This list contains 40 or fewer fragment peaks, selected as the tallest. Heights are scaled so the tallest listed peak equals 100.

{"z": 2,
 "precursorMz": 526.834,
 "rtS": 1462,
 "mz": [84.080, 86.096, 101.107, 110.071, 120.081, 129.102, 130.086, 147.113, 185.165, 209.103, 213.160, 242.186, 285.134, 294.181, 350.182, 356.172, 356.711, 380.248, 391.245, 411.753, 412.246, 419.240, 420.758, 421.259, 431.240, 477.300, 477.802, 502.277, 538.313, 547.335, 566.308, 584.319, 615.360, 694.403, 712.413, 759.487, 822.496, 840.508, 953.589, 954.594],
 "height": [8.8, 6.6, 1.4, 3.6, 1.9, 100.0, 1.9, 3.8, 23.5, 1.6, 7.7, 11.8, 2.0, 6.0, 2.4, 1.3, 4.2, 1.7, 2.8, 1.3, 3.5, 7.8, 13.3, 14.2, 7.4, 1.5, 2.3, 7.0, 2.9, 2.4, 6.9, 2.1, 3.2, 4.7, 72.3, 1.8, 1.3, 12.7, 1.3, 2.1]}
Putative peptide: VLKPIAHFK, 99%
Formula: C52H85N13O10 | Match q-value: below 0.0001 | Measured neutral mass: 1051.653 Da | Residues the ladder does not order: none
Annotated peaks:
y1-H2O	129.102
y6	712.413
a2	185.165
y7 2+ 13C	421.259
y7 2+	420.758
y7	840.508
int(LK)	242.186
immonium K-NH3	84.080
int(PIAH)	419.240
b2	213.160
y3	431.240
y4	502.277
int(PIAHF)	566.308
immonium L/I	86.096
y2	294.181
y6 2+	356.711
y1	147.113
immonium H	110.071
y7-NH3 2+	412.246
y5	615.360
int(HF)	285.134
y1-NH3	130.086
immonium F	120.081
b7	759.487
b7 2+	380.248
int(AH)	209.103
y8 2+	477.300
immonium K	101.107
y8	953.589
int(AHF)	356.172

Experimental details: Sample from Prevotella intermedia ATCC 25611 = DSM 20706. Conditions of this sample: strain: ATCC 25611. Proteins were cut into peptides with trypsin. Mass spectrometer: Orbitrap Fusion Lumos.